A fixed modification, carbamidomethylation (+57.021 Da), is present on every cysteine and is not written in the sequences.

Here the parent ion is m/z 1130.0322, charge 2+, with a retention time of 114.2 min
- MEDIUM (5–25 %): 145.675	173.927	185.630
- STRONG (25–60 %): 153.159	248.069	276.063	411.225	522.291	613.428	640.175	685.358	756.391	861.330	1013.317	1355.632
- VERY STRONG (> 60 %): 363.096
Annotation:
- 522.291: y4
- 685.358: y5
- 756.391: y6
- 248.069: b2
- 363.096: b3
- 276.063: CD internal
Best match: SCDLDSLISTFTYAYFLDK - probable
Modified residues: only the fixed ones; Theoretical neutral mass: 2258.0453 Da; Precursor mass error: +2.0 ppm; Intensity explained: 51%; Stretches of unproven order: S1-C2, L4-Y13, F16-K19

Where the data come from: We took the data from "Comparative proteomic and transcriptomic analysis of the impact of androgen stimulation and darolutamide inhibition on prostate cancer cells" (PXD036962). Derived from Homo sapiens. Enzyme used for proteolysis: trypsin. Acquired on Q Exactive Plus with HCD.